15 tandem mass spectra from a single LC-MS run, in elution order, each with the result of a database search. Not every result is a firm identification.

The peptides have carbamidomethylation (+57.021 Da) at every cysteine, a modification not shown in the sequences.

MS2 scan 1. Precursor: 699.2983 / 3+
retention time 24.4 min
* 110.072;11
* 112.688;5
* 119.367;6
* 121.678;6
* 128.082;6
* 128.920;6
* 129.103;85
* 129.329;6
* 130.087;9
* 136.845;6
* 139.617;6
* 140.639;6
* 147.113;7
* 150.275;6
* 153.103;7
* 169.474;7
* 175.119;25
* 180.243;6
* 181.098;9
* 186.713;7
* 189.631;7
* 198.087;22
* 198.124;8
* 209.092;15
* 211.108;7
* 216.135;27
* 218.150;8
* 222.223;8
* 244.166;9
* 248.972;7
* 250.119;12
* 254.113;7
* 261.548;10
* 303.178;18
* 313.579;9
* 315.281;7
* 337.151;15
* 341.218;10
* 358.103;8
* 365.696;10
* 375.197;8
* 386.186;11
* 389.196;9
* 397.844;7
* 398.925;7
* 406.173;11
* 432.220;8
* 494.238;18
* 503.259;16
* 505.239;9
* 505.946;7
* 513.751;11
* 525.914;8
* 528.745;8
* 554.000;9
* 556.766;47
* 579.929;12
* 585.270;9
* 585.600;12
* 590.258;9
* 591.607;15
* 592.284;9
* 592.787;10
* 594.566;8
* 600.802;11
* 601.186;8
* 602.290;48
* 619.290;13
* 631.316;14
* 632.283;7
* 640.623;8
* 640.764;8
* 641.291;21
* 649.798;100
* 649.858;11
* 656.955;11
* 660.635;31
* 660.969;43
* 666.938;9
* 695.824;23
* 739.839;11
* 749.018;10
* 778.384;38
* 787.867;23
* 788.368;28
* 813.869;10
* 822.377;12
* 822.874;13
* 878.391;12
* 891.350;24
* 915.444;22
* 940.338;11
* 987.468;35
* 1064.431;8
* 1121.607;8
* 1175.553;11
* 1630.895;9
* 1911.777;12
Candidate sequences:
1. EPQS[Phospho]PSSQSTPCKPTNDR 0.98
Fragment ions:
* 602.290 = y5
* 987.468 = y8
* 788.368 = y14^2+ isotope
* 175.119 = y1
* 787.867 = y14^2+
* 695.824 = y12^2+
* 494.238 = y8^2+
* 337.151 = b3-H2O
* 209.092 = b2-H2O
* 822.874 = y15-H3PO4^2+ isotope
* 822.377 = y15-H3PO4^2+
* 1175.553 = y10
* 365.696 = y6^2+
* 585.270 = y5-NH3
* 505.239 = y4

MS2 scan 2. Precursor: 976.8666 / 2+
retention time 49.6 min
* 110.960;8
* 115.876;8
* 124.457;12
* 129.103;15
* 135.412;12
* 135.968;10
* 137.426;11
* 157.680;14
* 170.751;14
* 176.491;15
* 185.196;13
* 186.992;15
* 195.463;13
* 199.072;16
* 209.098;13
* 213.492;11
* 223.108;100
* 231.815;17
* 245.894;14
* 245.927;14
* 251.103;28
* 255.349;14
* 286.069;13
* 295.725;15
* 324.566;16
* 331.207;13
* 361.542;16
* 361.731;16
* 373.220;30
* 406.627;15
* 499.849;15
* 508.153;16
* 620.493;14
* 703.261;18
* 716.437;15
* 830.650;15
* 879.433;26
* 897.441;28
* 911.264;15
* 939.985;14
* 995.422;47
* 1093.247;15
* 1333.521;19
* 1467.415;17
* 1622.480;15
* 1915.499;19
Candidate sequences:
1. SYESSEDCPEAASS[Phospho]PTR 0.50
2. SYESSEDCPEAAS[Phospho]SPTR 0.10
The peaks do not settle the modification site.
Fragment ions (best match):
* 223.108 = a2
* 995.422 = y9
* 373.220 = y3
* 251.103 = b2
* 897.441 = y9-H3PO4

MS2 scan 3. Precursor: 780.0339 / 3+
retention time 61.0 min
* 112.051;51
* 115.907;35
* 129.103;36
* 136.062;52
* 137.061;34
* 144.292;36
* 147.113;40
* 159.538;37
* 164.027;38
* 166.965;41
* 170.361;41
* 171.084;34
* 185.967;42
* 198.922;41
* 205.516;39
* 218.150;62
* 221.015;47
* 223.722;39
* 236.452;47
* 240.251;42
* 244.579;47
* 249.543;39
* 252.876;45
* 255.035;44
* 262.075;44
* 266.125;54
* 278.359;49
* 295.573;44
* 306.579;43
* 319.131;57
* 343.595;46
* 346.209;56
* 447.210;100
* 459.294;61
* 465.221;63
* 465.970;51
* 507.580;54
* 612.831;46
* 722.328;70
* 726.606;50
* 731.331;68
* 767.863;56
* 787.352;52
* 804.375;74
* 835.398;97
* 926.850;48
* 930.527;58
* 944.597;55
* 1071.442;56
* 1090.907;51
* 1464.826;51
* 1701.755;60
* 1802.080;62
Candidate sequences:
1. QHAQPNQPDS[Phospho]PQETQIIQAK 0.90
Fragment ions:
* 447.210 = b4-H2O
* 804.375 = b7
* 465.221 = b4
* 218.150 = y2
* 459.294 = y4
* 930.527 = y8
* 767.863 = y13^2+
* 346.209 = y3
* 266.125 = b2
* 787.352 = b7-NH3
* 612.831 = y11-H3PO4^2+
* 147.113 = y1
* 129.103 = y1-H2O

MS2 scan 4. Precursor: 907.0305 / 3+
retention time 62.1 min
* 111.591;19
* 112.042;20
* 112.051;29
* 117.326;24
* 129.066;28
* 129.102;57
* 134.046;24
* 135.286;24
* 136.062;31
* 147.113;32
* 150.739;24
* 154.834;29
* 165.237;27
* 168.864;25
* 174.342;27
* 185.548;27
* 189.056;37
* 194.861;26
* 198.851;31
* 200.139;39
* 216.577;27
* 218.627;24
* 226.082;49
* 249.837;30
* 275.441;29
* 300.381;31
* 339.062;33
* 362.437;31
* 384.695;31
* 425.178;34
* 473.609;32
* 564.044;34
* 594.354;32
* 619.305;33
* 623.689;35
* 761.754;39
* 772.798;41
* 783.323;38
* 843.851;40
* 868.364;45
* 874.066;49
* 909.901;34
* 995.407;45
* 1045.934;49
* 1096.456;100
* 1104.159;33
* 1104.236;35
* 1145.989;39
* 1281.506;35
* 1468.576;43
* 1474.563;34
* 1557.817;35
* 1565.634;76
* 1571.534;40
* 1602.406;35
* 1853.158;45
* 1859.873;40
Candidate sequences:
1. SS[Phospho]SSVTTSEAHPSTPCSSDDSDLER 0.40
2. S[Phospho]SSSVTTSEAHPSTPCSSDDSDLER 0.30
3. SSS[Phospho]SVTTSEAHPSTPCSSDDSDLER 0.10
4. SSSS[Phospho]VTTSEAHPSTPCSSDDSDLER 0.05
The peaks do not settle the modification site.
Fragment ions (best match):
* 1096.456 = y20^2+
* 1565.634 = y14
* 1045.934 = y19^2+
* 995.407 = y18^2+
* 1468.576 = y13
* 1145.989 = y21^2+
* 783.323 = y14^2+
* 425.178 = y7^2+
* 619.305 = y5

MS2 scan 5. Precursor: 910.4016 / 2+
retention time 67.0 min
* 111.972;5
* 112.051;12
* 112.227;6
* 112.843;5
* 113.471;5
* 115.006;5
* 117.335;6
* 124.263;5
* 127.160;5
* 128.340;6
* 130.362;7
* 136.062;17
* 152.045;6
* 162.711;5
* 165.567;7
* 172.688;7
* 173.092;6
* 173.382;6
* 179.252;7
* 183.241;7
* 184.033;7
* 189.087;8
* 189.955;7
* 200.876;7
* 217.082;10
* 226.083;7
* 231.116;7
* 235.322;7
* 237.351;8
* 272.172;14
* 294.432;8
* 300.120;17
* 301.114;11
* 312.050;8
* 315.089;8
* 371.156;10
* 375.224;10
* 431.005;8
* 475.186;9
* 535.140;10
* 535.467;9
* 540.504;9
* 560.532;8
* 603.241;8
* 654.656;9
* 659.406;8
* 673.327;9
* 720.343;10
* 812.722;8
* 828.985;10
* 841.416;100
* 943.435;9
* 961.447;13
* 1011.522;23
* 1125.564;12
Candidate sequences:
1. GDQVS[Phospho]QNGLPAEQGSPR 0.90
Fragment ions:
* 841.416 = y8
* 1011.522 = y10
* 272.172 = y2
* 1125.564 = y11
* 301.114 = b3
* 673.327 = y6

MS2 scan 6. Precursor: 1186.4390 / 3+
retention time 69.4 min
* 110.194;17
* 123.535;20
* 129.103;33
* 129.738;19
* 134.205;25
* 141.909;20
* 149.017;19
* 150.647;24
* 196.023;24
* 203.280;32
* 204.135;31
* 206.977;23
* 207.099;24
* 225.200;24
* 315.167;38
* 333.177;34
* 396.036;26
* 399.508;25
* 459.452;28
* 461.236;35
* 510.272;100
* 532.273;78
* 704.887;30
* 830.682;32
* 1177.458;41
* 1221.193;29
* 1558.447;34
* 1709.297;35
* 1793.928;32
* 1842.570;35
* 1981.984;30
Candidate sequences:
1. EGGGDSSASSPTEEEQEQGEM[Oxidation]SACS[Phospho]DEGTAQEGK 0.35
2. EGGGDSSASS[Phospho]PTEEEQEQGEM[Oxidation]SACSDEGTAQEGK 0.05
3. EGGGDSSASSPTEEEQEQGEM[Oxidation]S[Phospho]ACSDEGTAQEGK 0.05
The peaks do not settle the modification site.
Fragment ions (best match):
* 532.273 = y5
* 315.167 = y3-H2O
* 461.236 = y4
* 333.177 = y3
* 129.103 = y1-H2O
* 204.135 = y2

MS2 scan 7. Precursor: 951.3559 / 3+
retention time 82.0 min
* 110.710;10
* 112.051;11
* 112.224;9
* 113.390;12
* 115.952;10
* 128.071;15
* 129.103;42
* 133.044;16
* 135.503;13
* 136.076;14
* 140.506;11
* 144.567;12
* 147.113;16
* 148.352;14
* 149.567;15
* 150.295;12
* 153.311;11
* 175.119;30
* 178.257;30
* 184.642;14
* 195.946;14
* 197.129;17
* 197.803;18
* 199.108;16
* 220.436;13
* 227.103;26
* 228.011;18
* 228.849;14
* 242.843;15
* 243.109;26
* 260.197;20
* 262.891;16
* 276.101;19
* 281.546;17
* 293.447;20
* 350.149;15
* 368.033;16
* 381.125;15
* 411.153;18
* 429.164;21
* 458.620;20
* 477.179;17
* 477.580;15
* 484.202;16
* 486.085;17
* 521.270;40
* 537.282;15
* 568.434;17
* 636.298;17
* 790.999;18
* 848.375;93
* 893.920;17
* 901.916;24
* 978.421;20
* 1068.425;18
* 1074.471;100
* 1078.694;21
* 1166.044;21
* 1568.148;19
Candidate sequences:
1. QNST[Phospho]PESDYDNTACDPEPDDTGSTR 0.40
2. QNS[Phospho]TPESDYDNTACDPEPDDTGSTR 0.25
3. QNSTPESDY[Phospho]DNTACDPEPDDTGSTR 0.10
4. QNSTPES[Phospho]DYDNTACDPEPDDTGSTR 0.05
The peaks do not settle the modification site.
Fragment ions (best match):
* 1074.471 = y10
* 848.375 = y8
* 521.270 = y5
* 175.119 = y1
* 243.109 = b2
* 429.164 = PESD internal
* 636.298 = y6
* 133.044 = imm C(cam)
* 136.076 = imm Y

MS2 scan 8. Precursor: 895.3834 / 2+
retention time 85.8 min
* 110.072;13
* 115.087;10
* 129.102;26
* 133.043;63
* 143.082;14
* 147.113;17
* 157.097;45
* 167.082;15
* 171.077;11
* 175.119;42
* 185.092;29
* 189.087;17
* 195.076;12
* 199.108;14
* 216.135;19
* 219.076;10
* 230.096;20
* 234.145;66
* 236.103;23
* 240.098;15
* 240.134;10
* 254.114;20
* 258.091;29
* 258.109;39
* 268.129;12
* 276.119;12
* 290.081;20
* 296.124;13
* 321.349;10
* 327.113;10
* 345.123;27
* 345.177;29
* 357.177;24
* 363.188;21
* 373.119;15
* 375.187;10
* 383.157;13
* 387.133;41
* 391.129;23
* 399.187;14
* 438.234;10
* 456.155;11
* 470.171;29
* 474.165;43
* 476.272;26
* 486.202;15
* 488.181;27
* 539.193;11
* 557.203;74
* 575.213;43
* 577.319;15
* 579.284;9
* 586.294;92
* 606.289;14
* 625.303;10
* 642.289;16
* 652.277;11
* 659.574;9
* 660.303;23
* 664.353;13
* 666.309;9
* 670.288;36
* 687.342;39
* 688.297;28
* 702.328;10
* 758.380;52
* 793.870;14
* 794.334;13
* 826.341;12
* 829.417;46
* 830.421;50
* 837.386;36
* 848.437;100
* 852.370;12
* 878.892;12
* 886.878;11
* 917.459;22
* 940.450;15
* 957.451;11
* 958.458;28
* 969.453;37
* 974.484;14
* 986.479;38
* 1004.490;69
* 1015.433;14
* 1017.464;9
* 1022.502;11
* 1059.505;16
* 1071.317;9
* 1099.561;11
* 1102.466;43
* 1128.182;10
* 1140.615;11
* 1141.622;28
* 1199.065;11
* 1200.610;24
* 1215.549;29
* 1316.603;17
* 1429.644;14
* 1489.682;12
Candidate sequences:
1. SPCETISS[Phospho]PSSTLESK 0.98
Fragment ions:
* 848.437 = y8
* 557.203 = b5-H2O
* 1004.490 = y10-H3PO4
* 234.145 = y2
* 133.043 = imm C(cam)
* 830.421 = y8-H2O
* 157.097 = a2
* 1102.466 = y10
* 575.213 = b5
* 474.165 = b4
* 387.133 = PCE internal
* 258.109 = SST-H2O internal
* 670.288 = b6-H2O
* 1215.549 = y11
* 185.092 = b2
* 345.177 = y3-H2O
* 688.297 = b6
* 345.123 = b3
* 488.181 = PCET internal
* 129.102 = y1-H2O
* 476.272 = y4
* 660.303 = a6
* 391.129 = CET internal
* 917.459 = y9-H3PO4
* 363.188 = y3
* 216.135 = y2-H2O
* 147.113 = y1
* 1316.603 = y12
* 577.319 = y5
* 167.082 = b2-H2O
* 373.119 = CET-H2O internal
* 1015.433 = y9
* 794.334 = y14-H2O^2+
* 664.353 = y6
* 276.119 = SST internal
* 456.155 = b4-H2O
* 327.113 = b3-H2O

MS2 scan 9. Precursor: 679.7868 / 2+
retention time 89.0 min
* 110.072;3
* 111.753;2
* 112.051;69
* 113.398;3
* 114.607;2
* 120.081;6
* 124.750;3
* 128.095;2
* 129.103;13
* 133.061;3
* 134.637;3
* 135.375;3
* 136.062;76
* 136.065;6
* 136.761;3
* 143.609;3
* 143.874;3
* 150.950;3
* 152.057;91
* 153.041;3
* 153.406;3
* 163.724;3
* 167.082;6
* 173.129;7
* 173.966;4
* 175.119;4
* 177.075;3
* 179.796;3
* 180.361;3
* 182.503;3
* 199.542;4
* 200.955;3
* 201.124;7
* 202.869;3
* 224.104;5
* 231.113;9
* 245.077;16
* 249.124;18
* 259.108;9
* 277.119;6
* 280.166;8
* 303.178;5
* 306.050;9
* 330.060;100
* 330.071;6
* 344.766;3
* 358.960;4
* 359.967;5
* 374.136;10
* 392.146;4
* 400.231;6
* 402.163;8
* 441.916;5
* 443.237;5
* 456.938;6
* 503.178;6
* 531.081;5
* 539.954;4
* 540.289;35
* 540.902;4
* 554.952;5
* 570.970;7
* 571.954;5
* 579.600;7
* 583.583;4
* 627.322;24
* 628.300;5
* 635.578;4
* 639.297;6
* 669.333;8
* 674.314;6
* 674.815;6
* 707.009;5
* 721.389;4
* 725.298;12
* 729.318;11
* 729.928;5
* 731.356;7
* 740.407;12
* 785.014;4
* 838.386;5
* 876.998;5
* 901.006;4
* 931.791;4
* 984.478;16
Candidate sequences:
1. EFDELSPS[Phospho]AQR 0.90
2. EFDELS[Phospho]PSAQR 0.10
The peaks do not settle the modification site.
Fragment ions (best match):
* 540.289 = y5-H3PO4
* 627.322 = y6-H3PO4
* 249.124 = a2
* 984.478 = y9-H3PO4
* 725.298 = y6
* 740.407 = y7-H3PO4
* 374.136 = b3-H2O
* 259.108 = b2-H2O
* 120.081 = imm F
* 277.119 = b2
* 503.178 = b4-H2O
* 443.237 = y4-H3PO4
* 303.178 = y2
* 838.386 = y7
* 392.146 = b3
* 175.119 = y1

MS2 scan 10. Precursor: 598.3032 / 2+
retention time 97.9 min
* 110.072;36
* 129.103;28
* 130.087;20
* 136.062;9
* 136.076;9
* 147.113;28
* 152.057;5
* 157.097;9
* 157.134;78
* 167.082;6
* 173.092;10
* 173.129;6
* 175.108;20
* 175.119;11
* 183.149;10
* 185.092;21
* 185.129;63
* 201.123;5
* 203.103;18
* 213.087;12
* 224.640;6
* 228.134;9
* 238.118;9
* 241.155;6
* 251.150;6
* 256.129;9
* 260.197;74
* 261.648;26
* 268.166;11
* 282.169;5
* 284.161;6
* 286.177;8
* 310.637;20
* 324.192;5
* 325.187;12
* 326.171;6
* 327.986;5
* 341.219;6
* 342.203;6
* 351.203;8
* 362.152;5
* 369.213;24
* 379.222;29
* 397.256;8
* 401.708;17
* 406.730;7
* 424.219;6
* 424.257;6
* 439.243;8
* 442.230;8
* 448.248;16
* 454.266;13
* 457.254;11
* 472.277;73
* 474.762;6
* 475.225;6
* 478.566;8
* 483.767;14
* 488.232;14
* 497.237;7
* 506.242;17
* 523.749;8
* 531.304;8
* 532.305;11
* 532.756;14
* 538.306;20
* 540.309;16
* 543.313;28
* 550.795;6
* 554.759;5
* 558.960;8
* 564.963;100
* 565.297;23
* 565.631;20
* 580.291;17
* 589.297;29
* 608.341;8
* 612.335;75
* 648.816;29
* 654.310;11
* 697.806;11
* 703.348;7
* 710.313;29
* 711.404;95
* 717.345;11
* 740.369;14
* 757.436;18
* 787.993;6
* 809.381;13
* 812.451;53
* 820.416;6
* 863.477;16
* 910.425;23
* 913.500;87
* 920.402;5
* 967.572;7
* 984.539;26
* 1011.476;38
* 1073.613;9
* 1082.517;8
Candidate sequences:
1. LATTVS[Phospho]APDLK 0.99
Fragment ions:
* 711.404 = y7-H3PO4
* 913.500 = y9-H3PO4
* 157.134 = a2
* 612.335 = y6-H3PO4
* 260.197 = y2
* 472.277 = y4
* 185.129 = b2
* 812.451 = y8-H3PO4
* 1011.476 = y9
* 589.297 = precursor-H2O^2+
* 710.313 = y6
* 543.313 = y5
* 129.103 = y1-H2O
* 147.113 = y1
* 984.539 = y10-H3PO4
* 369.213 = b4-H2O
* 910.425 = y8
* 185.092 = PD-CO internal
* 130.087 = y1-NH3
* 175.108 = TT-CO internal
* 203.103 = TT internal
* 506.242 = y9^2+
* 532.756 = y10-H2O^2+
* 809.381 = y7
* 454.266 = y4-H2O
* 213.087 = PD internal
* 457.254 = y9-H3PO4^2+
* 268.166 = b3-H2O
* 173.092 = AT internal
* 286.177 = b3
* 1082.517 = y10
* 497.237 = y9-H2O^2+
* 406.730 = y8-H3PO4^2+
* 173.129 = TV-CO internal
* 326.171 = PDL internal
* 201.123 = TV internal

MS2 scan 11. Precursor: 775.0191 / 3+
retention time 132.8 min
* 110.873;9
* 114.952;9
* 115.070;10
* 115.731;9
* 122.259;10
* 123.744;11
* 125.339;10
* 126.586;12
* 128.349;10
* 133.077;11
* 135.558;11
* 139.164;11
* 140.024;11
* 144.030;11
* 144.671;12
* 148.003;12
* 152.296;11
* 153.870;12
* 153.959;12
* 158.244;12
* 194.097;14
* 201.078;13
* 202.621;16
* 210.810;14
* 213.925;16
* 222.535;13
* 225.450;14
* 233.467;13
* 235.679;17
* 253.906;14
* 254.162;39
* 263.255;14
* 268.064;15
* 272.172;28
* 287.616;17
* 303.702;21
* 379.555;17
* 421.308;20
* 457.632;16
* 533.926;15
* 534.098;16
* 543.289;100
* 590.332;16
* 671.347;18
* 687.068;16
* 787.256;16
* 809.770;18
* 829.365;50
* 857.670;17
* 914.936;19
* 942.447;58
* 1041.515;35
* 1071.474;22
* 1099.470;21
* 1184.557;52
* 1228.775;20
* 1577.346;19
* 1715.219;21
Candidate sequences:
1. RPPS[Phospho]PDVIVLSDS[Phospho]EQPSSPR 0.50
2. RPPS[Phospho]PDVIVLS[Phospho]DSEQPSSPR 0.35
The peaks do not settle the modification site.
Fragment ions (best match):
* 543.289 = y5
* 942.447 = b8
* 1184.557 = y11-H3PO4
* 829.365 = b7
* 254.162 = b2
* 1041.515 = b9
* 272.172 = y2
* 1071.474 = y10-H3PO4
* 671.347 = y6

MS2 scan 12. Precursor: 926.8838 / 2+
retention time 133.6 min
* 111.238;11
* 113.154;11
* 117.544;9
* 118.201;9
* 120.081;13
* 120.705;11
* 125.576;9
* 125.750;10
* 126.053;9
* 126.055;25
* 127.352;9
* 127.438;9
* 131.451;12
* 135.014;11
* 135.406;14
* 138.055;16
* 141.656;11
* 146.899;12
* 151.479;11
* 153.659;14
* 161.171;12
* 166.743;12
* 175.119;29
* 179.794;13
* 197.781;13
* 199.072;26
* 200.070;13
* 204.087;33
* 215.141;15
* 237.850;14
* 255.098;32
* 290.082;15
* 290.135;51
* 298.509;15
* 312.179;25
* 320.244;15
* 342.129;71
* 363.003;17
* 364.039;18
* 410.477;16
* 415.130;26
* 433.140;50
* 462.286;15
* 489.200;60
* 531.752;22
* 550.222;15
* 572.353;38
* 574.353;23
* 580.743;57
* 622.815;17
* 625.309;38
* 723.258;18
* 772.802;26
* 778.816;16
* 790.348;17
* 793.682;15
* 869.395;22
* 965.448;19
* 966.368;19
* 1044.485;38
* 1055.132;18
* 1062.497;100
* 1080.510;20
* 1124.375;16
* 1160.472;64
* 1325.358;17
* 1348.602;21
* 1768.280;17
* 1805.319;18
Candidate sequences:
1. [Acetyl]-TECFLPPSSS[Phospho]PSEHR 0.85
2. [Acetyl]-TECFLPPS[Phospho]SSPSEHR 0.05
3. [Acetyl]-TECFLPPSS[Phospho]SPSEHR 0.05
The peaks do not settle the modification site.
Fragment ions (best match):
* 1062.497 = y10-H3PO4
* 1160.472 = y10
* 580.743 = y10^2+
* 433.140 = b3
* 625.309 = y5
* 255.098 = b2-H2O
* 175.119 = y1
* 415.130 = b3-H2O
* 312.179 = y2
* 531.752 = y10-H3PO4^2+
* 869.395 = b7-H2O
* 966.368 = y8
* 965.448 = y9-H3PO4
* 790.348 = b6
* 120.081 = imm F

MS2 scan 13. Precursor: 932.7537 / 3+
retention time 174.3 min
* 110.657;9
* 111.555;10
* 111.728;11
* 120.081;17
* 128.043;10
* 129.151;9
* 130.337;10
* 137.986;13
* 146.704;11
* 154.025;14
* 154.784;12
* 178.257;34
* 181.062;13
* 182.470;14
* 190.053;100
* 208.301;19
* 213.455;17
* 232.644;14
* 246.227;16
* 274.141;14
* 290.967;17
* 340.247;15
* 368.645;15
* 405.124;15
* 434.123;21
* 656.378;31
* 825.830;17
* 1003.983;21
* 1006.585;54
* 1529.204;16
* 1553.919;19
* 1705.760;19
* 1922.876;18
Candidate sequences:
1. [Acetyl]-M[Oxidation]EDIDQSSLVSSSADS[Phospho]PPRPPPAFK 0.35
2. [Acetyl]-M[Oxidation]EDIDQSSLVSSS[Phospho]ADSPPRPPPAFK 0.05
3. [Acetyl]-M[Oxidation]EDIDQSSLVSS[Phospho]SADSPPRPPPAFK 0.05
4. [Acetyl]-M[Oxidation]EDIDQSSLVS[Phospho]SSADSPPRPPPAFK 0.05
The peaks do not settle the modification site.
Fragment ions (best match):
* 190.053 = b1
* 1006.585 = y9
* 656.378 = y6
* 1003.983 = y19^2+
* 434.123 = b3
* 120.081 = imm F
* 274.141 = VSS internal

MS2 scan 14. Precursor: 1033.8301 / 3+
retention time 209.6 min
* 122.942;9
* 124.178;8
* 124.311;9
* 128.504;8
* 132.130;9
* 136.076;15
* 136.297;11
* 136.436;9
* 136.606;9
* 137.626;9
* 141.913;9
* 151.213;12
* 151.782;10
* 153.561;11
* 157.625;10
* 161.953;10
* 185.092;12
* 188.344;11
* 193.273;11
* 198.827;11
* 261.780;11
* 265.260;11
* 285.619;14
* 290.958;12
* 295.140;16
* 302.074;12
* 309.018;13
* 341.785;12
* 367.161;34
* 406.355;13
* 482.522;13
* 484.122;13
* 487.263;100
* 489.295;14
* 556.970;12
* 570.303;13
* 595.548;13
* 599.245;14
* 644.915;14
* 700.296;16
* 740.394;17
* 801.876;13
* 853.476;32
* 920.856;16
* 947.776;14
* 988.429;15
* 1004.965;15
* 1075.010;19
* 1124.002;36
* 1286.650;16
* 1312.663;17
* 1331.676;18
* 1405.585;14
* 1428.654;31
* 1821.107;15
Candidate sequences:
1. VALGDGVQLPPGDYSTTPGGTLFSTT[Phospho]PGGTR 0.45
2. VALGDGVQLPPGDYSTTPGGTLFS[Phospho]TTPGGTR 0.10
The peaks do not settle the modification site.
Fragment ions (best match):
* 487.263 = y5
* 1124.002 = y22^2+
* 367.161 = PPGD internal
* 853.476 = b9
* 1428.654 = y14
* 1075.010 = y22-H3PO4^2+
* 740.394 = b8
* 136.076 = imm Y
* 570.303 = y6-H3PO4

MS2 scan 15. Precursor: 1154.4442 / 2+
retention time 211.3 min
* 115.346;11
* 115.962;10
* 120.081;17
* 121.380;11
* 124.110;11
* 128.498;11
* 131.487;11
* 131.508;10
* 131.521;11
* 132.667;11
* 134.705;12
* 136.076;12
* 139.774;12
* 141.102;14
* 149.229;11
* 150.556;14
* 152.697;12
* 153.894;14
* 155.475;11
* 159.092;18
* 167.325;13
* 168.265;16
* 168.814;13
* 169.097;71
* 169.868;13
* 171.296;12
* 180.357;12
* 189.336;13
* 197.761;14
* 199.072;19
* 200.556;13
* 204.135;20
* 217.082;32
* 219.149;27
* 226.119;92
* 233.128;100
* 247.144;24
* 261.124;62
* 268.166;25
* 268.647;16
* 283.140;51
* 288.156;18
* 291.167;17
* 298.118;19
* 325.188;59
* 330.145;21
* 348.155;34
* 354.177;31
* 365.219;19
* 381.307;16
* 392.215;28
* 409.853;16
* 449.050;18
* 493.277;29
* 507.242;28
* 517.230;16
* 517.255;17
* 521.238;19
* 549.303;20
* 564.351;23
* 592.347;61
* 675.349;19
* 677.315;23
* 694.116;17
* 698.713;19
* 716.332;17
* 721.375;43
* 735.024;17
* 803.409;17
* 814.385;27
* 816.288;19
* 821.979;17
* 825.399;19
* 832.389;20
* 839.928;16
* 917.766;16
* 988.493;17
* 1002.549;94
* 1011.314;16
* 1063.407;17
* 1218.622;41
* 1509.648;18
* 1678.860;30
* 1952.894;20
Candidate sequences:
1. FVEWLQNAEEESES[Phospho]EGEES 0.25
2. FVEWLQNAEEES[Phospho]ESEGEES 0.15
3. FVEWLQNAEEESESEGEES[Phospho] 0.15
The peaks do not settle the modification site.
Fragment ions (best match):
* 217.082 = y2-H2O
* 219.149 = a2
* 247.144 = b2
* 675.349 = b5
* 159.092 = imm W
* 803.409 = b6
* 988.493 = b8
* 120.081 = imm F

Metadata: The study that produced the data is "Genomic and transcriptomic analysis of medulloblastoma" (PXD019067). The material is from Mus musculus. The study asks how loss of the nuclear-envelope phosphatase CTDNEP1 drives MYC-amplified medulloblastoma. Label-free phosphoproteomics compared primary cerebellar neural progenitor cells from Ctdnep1 conditional knockout mice with control mice to find candidate CTDNEP1 substrates. Experimental condition: material: cerebellar neural progenitor cells (primary culture); extract: phosphopeptides. The enzyme used for digestion was trypsin. Instrument: LTQ Orbitrap Elite.